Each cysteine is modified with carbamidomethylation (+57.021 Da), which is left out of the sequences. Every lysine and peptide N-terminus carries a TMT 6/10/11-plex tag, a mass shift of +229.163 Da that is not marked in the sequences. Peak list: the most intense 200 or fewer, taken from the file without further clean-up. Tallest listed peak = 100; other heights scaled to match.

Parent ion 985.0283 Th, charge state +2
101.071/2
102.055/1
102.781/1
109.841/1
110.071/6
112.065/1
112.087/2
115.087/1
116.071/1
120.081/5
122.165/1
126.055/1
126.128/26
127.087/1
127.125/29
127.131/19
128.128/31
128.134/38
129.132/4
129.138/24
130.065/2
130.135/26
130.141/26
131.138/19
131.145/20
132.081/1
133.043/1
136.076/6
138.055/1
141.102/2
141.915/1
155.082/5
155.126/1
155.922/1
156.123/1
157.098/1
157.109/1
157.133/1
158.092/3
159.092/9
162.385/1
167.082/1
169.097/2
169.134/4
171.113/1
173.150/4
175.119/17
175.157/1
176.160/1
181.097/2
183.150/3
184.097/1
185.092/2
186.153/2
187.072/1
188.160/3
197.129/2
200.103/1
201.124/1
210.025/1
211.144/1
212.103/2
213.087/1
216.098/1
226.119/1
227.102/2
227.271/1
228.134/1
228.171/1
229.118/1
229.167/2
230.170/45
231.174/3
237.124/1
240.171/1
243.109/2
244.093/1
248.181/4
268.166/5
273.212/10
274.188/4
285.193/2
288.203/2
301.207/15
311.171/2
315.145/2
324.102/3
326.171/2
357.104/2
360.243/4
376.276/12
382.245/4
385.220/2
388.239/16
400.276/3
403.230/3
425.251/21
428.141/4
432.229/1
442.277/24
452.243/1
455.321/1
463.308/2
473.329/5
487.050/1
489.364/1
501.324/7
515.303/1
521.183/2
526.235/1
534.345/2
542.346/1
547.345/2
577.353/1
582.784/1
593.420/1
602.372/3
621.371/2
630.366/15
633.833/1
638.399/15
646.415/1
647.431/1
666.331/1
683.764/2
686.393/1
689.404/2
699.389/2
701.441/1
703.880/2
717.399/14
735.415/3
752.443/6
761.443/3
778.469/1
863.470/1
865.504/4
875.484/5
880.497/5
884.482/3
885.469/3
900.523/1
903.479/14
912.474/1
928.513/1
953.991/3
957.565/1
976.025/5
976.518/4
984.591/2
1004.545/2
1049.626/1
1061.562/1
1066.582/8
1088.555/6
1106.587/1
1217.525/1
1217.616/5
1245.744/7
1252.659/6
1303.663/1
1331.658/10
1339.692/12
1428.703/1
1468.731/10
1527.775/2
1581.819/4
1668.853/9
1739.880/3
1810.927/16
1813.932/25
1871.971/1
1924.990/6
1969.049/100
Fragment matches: 1969.049 = precursor+ | 230.170 = intact tag | 128.134 = reporter | 128.128 = reporter | 127.125 = reporter | 130.135 = reporter | 126.128 = reporter | 130.141 = reporter | 129.138 = reporter | 442.277 = y4+ | 425.251 = y4-NH3+ | 131.145 = reporter | 131.138 = reporter | 127.131 = reporter | 175.119 = y1+ | 388.239 = b2+ | 301.207 = b1+ | 630.366 = b4+ | 638.399 = y6+ | 717.399 = b5+ | 903.479 = b6+ | 1339.692 = y11+ | 1331.658 = b9+ | 273.212 = a1+ | 1468.731 = y12+ | 1668.853 = y14+ | 159.092 = immonium W | 1066.582 = y9+ | 501.324 = b3+ | 1252.659 = y10+ | 752.443 = y7+ | 1217.616 = b8+ | 473.329 = a3+ | 268.166 = PGL internal | 976.025 = precursor-H2O++ | 875.484 = a6+ | 880.497 = y8+ | 155.082 = PG internal | 360.243 = a2+ | 976.518 = precursor-H2O++ M+1 | 169.134 = PV-CO internal | 1581.819 = y13+ | 129.132 = reporter | 602.372 = a4+ | 735.415 = y7-NH3+ | 885.469 = b6-H2O+ | 158.092 = y1-NH3+ | 231.174 = intact tag M+1 | 101.071 = immonium Q | 315.145 = WQ internal | 1527.775 = b11+ | 197.129 = PV internal | 243.109 = QN internal | 288.203 = y2+ | 112.087 = immonium R-NH3 | 311.171 = NPV internal | 699.389 = b5-H2O+ | 212.103 = NP internal | 621.371 = y6-NH3+ | 689.404 = a5+ | 1428.703 = b10+ | 171.113 = GL internal | 863.470 = y8-NH3+ | 127.087 = PG-CO internal | 102.055 = immonium E | 1303.663 = a9+ | 157.109 = y1-H2O+ | 201.124 = SL internal
Top candidate: ASLESWWQNPVPGLR (very high)
Mods: only the fixed ones | Calculated mass: 1968.0420 Da | Precursor mass error: +0.0 ppm | Share of listed intensity explained: 76% | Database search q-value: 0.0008 | From protein: 2'-5'-oligoadenylate synthase 3 (OAS3, Q9Y6K5) | Protein positions: 103-117 | Organism: Homo sapiens | Stretches of unproven order: P12-G13

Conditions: Source organism: Homo sapiens. The sample: material: esophageal biopsy; multiplexed: Barrett's esophagus, paired adjacent normal and non-Barrett's control biopsies. Digest: trypsin. For these measurements the instrument was Q Exactive HF-X. Charge deconvolution was applied to those fragments whose charge was readable.